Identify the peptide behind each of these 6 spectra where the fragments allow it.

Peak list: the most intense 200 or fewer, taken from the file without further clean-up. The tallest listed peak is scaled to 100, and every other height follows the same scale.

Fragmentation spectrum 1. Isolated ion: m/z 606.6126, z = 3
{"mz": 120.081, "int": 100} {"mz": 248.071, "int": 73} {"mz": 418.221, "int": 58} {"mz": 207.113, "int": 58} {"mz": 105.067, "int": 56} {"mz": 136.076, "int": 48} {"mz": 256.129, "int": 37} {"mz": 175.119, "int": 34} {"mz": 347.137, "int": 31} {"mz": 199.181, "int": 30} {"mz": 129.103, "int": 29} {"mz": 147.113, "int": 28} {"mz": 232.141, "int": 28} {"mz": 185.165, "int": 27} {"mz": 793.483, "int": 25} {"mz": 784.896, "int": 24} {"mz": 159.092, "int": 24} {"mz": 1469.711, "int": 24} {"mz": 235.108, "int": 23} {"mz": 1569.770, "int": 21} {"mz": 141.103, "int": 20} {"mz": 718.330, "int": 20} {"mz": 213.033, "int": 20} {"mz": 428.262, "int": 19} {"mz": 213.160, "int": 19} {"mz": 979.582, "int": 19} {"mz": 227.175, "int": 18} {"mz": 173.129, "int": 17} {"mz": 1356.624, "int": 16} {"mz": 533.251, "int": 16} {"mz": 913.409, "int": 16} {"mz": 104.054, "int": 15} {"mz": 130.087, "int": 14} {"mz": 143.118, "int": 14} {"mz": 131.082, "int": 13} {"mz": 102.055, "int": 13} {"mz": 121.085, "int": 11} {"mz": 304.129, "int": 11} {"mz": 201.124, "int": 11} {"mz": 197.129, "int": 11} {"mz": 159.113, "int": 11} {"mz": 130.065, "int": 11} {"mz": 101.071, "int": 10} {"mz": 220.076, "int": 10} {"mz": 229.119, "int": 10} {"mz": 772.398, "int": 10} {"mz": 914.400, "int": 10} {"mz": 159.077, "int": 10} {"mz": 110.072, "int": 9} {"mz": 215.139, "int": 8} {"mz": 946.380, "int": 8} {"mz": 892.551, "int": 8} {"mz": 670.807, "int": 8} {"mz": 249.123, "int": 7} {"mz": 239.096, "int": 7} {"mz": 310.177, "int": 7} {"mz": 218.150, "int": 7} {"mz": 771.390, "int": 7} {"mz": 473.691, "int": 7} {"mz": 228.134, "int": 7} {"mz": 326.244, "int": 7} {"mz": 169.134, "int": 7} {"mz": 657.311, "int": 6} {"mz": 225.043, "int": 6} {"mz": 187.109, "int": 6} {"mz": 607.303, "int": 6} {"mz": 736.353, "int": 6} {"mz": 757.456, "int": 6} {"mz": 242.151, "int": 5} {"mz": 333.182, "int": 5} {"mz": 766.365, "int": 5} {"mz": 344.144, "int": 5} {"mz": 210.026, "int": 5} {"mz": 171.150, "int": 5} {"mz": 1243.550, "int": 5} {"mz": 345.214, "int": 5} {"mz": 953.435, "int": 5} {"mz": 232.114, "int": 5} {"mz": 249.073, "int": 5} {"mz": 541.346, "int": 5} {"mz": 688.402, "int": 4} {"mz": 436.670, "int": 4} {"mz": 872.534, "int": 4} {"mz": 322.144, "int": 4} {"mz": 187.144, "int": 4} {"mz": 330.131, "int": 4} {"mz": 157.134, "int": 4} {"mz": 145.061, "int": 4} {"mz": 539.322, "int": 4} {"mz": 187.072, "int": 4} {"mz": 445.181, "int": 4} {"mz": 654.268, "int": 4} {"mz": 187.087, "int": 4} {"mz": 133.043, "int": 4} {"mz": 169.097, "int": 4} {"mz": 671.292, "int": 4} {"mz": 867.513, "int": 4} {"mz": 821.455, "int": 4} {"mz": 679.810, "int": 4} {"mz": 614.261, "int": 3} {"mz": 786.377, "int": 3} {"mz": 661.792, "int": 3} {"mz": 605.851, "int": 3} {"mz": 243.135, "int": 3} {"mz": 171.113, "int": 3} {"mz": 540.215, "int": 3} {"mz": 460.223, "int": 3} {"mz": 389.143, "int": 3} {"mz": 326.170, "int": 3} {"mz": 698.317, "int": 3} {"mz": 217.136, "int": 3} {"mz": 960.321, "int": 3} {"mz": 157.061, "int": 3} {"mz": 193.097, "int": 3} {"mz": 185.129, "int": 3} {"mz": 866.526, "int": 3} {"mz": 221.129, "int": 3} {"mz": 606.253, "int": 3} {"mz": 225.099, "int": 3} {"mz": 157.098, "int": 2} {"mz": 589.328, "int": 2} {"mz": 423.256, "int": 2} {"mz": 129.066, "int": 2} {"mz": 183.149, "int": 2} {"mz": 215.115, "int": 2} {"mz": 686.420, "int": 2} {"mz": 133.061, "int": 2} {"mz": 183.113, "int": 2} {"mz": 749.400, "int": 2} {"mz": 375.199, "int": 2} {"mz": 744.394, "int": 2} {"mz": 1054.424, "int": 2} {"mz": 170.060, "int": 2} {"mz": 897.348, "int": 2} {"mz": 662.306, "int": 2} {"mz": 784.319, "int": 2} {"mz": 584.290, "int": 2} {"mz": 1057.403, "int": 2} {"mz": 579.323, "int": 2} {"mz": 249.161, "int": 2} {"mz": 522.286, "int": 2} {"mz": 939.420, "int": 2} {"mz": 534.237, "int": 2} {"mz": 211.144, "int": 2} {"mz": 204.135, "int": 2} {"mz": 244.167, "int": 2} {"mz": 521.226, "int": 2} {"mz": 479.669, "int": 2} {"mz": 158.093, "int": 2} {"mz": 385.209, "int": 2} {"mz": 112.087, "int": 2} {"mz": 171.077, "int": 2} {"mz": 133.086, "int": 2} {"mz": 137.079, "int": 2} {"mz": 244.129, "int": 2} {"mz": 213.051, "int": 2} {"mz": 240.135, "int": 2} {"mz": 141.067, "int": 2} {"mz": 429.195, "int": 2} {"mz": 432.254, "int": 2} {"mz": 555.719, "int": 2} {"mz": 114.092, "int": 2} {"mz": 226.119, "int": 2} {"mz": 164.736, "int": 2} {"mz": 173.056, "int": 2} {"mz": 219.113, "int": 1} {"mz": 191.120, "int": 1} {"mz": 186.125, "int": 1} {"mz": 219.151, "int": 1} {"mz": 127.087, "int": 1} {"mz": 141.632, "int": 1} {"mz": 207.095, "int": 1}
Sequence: unassigned

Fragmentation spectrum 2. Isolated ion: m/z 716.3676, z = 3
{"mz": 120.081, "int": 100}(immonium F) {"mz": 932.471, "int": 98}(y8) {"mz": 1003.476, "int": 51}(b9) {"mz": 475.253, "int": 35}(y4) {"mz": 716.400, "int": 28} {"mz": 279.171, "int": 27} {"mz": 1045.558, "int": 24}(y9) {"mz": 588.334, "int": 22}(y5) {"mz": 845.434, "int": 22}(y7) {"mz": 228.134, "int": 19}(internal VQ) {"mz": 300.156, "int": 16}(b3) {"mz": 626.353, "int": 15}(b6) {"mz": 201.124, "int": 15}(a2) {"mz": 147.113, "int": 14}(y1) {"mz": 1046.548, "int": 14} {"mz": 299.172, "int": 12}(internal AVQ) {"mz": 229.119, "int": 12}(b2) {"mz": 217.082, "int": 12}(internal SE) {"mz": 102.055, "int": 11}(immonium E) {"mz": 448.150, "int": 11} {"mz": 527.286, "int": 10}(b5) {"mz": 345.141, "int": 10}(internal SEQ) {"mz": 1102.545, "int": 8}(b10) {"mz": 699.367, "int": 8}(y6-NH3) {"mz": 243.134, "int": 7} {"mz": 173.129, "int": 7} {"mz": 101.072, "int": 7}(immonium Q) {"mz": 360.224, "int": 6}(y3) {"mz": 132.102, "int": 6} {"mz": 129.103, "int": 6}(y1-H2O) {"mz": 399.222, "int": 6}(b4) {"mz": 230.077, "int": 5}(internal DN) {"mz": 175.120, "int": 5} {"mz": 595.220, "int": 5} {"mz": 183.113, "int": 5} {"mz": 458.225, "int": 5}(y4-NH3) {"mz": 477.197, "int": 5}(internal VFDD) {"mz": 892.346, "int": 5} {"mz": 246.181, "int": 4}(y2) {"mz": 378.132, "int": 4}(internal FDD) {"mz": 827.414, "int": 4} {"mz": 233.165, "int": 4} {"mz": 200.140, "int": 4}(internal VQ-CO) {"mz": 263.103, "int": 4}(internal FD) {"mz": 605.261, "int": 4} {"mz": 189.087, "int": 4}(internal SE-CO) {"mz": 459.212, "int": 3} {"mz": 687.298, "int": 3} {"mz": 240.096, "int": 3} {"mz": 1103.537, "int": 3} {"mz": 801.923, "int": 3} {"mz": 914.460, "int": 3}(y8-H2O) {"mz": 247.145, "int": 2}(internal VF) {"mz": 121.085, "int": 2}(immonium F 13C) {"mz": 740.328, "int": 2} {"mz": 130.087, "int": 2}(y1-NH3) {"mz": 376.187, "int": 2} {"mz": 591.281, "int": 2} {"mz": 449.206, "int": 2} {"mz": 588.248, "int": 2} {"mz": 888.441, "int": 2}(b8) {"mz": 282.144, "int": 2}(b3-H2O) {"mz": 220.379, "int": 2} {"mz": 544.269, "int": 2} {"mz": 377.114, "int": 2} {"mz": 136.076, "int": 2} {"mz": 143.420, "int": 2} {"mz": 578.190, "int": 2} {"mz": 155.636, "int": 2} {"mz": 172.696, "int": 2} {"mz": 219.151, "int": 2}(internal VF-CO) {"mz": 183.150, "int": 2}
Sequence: LN[Deamidated]AVQVFDDVLSEQLDNVK (fairly confident, 90%)

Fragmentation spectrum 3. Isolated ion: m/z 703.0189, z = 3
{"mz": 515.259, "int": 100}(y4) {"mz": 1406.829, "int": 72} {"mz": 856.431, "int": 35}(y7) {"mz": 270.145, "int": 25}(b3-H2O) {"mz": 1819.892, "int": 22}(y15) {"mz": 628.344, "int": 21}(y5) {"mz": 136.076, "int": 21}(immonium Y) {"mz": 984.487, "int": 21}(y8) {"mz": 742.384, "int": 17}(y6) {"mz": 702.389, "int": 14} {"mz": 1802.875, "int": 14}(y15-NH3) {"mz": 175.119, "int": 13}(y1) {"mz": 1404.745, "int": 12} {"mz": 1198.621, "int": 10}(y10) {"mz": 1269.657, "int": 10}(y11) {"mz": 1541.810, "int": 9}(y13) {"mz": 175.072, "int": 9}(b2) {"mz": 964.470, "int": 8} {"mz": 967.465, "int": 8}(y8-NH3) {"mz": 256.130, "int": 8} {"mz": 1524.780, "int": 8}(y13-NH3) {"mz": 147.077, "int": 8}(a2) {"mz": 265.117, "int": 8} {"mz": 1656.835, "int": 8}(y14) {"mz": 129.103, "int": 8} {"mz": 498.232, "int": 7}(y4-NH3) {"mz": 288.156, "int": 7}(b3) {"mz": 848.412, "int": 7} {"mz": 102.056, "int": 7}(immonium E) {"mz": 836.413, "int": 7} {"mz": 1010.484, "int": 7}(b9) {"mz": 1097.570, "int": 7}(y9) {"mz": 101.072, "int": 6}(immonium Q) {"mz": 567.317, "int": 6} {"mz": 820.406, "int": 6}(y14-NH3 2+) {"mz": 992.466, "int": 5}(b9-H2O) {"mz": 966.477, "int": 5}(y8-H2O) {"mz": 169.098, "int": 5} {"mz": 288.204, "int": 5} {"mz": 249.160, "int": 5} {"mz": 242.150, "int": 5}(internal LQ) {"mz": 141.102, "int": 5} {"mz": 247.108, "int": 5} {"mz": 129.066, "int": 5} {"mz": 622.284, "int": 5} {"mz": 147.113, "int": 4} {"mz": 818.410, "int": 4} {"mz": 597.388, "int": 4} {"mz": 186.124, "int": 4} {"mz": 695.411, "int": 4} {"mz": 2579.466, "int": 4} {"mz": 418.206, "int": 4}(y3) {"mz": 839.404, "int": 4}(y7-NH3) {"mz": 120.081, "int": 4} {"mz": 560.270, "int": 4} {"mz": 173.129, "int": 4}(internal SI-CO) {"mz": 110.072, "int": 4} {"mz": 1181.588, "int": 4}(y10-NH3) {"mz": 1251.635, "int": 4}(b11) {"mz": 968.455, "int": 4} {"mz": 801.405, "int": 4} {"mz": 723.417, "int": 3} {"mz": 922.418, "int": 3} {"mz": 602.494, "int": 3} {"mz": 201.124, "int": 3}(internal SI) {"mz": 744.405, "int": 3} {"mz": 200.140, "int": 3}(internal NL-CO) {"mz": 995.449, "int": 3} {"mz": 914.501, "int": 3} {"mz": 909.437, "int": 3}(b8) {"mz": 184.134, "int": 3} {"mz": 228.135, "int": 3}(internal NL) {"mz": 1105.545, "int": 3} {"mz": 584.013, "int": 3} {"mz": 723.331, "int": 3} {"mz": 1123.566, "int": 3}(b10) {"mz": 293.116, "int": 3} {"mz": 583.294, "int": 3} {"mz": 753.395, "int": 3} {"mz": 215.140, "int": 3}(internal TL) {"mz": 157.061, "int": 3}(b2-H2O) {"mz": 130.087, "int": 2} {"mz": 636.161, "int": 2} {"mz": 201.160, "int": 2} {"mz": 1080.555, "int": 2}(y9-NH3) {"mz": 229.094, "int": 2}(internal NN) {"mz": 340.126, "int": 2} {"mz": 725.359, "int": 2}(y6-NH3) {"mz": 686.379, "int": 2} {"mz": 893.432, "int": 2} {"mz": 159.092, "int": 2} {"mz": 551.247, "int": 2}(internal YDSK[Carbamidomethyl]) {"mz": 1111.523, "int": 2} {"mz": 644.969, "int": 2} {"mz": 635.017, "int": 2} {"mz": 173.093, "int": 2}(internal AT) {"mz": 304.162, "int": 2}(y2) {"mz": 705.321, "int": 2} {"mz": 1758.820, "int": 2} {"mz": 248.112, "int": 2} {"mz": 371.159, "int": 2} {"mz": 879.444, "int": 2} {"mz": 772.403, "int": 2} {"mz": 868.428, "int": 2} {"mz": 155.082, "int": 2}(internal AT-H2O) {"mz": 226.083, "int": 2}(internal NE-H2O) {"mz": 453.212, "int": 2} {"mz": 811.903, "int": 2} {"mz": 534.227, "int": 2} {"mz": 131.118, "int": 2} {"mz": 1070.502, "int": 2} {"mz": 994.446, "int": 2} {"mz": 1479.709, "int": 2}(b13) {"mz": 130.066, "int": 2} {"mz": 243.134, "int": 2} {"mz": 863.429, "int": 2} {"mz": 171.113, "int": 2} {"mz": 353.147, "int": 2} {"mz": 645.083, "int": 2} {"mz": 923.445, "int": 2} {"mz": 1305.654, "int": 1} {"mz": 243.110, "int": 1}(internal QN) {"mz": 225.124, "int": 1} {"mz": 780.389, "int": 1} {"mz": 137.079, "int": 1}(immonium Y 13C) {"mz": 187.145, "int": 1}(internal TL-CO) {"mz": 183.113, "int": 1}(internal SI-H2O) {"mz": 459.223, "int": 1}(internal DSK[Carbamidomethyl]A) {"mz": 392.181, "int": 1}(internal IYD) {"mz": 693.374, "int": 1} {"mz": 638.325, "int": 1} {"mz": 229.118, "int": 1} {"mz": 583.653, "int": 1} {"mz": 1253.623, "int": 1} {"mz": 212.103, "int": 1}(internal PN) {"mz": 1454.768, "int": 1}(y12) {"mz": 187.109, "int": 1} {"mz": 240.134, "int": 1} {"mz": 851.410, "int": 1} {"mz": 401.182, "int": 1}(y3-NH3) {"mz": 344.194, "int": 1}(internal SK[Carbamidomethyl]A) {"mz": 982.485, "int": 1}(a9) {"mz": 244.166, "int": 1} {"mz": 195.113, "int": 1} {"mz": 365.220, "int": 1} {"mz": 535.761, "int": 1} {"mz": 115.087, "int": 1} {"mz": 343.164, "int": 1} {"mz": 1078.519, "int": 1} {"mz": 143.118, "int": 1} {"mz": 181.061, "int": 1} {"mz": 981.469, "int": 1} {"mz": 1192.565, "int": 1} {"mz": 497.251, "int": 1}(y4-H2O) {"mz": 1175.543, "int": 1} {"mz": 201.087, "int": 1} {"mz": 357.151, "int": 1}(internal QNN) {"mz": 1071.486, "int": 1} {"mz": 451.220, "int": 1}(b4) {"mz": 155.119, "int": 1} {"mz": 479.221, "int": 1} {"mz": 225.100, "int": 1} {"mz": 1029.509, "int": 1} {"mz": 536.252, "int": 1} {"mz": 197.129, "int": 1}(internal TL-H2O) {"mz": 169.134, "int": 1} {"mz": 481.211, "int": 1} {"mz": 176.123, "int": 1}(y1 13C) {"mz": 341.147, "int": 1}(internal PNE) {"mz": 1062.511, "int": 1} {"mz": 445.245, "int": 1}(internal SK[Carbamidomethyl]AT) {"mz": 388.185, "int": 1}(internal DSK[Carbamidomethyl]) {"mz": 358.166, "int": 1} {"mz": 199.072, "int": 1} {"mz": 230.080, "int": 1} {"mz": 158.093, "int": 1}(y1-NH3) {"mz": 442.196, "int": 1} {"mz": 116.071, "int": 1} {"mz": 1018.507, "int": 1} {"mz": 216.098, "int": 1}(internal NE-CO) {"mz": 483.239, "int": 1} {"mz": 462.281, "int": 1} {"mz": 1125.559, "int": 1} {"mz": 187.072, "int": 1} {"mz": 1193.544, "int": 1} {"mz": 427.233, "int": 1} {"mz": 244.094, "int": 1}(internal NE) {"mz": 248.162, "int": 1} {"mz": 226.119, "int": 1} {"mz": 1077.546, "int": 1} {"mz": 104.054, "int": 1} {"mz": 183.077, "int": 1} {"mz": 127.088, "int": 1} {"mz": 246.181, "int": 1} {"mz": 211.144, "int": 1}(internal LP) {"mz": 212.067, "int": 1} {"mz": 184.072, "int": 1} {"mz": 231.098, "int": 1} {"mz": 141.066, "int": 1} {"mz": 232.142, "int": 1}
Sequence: SSIYDSK[Carbamidomethyl]ATLQNNLPNER (leaning, 70%)

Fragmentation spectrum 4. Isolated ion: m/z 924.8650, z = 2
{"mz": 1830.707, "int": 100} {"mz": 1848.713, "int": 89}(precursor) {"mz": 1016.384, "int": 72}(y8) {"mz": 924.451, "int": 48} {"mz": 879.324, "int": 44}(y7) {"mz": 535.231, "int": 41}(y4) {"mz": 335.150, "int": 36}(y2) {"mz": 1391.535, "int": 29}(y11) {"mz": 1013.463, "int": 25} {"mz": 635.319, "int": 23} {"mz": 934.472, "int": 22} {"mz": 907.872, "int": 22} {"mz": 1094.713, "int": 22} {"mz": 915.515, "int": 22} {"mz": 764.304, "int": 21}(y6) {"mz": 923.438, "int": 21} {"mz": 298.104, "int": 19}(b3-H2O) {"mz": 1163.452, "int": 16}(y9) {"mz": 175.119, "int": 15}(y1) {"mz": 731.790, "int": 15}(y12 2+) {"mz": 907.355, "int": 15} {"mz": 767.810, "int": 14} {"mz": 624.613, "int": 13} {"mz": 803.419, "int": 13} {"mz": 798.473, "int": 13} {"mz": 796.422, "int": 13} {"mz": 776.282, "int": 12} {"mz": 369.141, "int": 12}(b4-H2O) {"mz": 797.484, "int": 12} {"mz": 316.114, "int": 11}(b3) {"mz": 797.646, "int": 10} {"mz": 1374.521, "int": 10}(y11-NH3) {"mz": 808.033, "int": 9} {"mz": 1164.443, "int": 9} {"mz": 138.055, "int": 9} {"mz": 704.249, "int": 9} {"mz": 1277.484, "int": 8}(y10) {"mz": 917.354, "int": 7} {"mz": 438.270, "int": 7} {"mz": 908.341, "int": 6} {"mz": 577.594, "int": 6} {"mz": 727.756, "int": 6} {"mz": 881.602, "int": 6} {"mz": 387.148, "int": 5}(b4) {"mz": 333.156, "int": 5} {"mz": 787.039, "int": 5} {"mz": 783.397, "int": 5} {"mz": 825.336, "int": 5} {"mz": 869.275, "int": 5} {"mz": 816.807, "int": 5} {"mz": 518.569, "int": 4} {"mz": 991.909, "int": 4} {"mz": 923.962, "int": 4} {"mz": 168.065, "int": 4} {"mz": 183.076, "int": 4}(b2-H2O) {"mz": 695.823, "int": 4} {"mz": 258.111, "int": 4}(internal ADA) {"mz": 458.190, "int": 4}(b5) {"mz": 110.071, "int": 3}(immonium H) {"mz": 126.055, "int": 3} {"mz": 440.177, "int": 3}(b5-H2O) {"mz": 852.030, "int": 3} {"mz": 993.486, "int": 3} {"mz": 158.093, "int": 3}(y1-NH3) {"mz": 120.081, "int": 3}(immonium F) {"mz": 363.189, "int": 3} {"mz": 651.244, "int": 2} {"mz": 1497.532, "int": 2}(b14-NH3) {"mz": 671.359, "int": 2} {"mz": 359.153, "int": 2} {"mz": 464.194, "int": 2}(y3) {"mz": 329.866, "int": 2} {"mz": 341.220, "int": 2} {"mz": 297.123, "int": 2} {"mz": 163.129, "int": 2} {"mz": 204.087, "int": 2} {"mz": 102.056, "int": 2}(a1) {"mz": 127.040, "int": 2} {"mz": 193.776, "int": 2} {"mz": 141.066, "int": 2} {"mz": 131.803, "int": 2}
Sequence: Q[Deamidated]ADAANNFHDNDAEC[Carbamidomethyl]R (confident, 98%)

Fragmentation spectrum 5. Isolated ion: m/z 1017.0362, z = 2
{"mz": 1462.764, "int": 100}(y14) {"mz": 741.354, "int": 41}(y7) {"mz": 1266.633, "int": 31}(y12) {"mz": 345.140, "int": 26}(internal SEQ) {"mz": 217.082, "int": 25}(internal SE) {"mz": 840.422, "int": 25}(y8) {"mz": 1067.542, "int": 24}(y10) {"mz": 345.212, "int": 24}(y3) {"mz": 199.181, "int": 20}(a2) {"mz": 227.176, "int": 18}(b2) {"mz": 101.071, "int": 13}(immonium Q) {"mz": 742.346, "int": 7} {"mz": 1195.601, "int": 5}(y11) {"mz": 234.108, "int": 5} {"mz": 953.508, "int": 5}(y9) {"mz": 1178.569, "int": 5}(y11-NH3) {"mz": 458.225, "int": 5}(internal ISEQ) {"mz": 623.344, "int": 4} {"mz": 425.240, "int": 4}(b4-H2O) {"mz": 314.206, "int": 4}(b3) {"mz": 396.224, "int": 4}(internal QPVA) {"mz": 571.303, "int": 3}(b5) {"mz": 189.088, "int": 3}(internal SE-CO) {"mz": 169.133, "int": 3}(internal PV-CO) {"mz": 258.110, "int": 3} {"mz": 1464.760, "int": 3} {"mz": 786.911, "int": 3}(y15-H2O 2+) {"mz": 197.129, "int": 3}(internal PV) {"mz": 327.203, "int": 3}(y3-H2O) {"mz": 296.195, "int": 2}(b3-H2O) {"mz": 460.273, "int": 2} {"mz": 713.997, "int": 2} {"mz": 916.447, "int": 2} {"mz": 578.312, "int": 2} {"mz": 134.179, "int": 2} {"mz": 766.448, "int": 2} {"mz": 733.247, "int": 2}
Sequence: LISEQPVAQNLVGD[Dehydrated]NQPTK (leaning, 80%)

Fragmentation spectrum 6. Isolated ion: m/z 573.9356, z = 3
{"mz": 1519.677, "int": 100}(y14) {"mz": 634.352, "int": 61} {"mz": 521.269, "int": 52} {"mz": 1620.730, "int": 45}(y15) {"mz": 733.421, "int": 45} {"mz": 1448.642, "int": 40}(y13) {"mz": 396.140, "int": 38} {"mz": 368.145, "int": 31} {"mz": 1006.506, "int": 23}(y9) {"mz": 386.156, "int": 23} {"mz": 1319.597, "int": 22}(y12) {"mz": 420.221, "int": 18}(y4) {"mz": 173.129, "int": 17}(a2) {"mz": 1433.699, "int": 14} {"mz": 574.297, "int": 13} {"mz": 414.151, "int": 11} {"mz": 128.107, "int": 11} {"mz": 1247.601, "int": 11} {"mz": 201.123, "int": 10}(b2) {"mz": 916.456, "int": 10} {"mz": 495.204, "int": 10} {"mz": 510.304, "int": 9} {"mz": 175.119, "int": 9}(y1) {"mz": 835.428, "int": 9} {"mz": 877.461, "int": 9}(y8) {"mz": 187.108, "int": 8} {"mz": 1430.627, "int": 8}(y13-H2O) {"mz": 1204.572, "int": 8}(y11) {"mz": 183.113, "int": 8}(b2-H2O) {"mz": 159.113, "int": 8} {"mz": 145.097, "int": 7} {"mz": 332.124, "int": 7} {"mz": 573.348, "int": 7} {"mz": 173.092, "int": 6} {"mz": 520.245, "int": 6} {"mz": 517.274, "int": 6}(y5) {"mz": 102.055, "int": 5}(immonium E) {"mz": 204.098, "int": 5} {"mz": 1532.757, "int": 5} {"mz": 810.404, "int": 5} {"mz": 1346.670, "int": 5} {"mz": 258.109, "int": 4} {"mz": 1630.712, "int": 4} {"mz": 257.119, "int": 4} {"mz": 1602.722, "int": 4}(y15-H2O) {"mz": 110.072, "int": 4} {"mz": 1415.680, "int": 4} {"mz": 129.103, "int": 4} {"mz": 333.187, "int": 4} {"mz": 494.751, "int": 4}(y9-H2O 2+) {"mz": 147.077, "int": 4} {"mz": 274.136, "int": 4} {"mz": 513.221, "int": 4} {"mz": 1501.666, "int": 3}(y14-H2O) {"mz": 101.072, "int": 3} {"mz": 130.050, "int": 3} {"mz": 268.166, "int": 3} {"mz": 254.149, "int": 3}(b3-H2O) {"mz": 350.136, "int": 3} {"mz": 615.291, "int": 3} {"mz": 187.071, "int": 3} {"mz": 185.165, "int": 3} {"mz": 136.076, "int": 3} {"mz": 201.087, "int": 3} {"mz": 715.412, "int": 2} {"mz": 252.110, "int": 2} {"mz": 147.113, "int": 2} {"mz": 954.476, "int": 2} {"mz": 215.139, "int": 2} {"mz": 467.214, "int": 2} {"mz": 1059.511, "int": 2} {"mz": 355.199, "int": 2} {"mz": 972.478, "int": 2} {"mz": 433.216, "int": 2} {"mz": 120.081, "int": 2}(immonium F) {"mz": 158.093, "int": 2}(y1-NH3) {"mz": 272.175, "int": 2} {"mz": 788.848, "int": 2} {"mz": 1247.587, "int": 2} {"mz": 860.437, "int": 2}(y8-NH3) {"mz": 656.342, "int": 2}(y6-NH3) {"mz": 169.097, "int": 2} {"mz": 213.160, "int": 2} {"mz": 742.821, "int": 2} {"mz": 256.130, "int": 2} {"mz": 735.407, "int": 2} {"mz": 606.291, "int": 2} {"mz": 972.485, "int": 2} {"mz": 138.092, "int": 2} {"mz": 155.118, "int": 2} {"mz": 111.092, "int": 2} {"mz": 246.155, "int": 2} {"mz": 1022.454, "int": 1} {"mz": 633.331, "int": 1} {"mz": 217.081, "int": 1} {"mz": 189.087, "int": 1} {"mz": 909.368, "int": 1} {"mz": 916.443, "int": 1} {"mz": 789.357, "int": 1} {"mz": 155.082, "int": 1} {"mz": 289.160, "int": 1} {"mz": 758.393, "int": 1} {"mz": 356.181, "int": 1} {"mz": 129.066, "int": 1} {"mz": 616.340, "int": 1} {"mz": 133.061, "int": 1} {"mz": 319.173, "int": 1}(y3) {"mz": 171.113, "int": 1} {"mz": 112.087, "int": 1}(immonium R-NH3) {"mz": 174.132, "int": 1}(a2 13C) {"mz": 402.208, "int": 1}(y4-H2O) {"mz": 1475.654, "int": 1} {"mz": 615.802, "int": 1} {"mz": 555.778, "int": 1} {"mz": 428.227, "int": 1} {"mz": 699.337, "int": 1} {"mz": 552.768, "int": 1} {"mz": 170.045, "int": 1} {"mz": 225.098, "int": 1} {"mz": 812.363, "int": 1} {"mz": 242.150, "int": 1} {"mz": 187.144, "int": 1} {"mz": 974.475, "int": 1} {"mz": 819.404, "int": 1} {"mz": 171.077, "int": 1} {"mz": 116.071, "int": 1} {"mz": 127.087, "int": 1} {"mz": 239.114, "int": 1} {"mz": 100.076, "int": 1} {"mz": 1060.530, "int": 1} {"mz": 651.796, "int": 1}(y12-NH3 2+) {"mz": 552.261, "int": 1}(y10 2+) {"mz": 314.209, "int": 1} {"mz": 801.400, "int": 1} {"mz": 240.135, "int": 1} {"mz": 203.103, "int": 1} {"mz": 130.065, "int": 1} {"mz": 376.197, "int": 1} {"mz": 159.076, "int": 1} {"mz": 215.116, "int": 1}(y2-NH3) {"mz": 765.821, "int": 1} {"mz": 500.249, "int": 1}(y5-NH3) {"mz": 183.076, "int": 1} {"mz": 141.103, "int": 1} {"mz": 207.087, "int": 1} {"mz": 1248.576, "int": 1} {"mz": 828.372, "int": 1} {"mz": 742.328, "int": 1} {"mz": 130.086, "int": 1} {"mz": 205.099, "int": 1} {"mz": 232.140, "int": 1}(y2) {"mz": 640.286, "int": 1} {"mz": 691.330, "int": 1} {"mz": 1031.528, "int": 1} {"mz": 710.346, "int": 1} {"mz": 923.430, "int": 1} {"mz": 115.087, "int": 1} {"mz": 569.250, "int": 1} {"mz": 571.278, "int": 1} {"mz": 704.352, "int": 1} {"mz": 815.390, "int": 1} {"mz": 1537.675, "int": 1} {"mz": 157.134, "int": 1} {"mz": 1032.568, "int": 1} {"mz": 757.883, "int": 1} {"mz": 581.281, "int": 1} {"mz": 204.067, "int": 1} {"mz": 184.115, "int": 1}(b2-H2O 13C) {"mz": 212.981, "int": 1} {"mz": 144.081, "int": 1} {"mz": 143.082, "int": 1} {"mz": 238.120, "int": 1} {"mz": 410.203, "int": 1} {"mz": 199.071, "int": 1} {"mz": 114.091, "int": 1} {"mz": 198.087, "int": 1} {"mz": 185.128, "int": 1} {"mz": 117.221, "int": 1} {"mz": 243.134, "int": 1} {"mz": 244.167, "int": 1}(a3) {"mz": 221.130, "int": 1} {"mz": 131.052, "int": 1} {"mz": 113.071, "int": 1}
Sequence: VTAEDTD[Dehydrated]EGFRPTSGR (tentative, 55%) / VTAEDT[Dehydrated]DEGFRPTSGR (doubtful, 25%) / VTAED[Dehydrated]TDEGFRPTSGR (doubtful, 10%)

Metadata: Sample source (organism): Trypanosoma brucei. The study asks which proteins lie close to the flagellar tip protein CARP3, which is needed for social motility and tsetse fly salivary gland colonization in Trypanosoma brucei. Protease for the digest: trypsin. Instrument for these spectra: Q Exactive. The software merged each recognised isotope cluster into one peak at charge 1.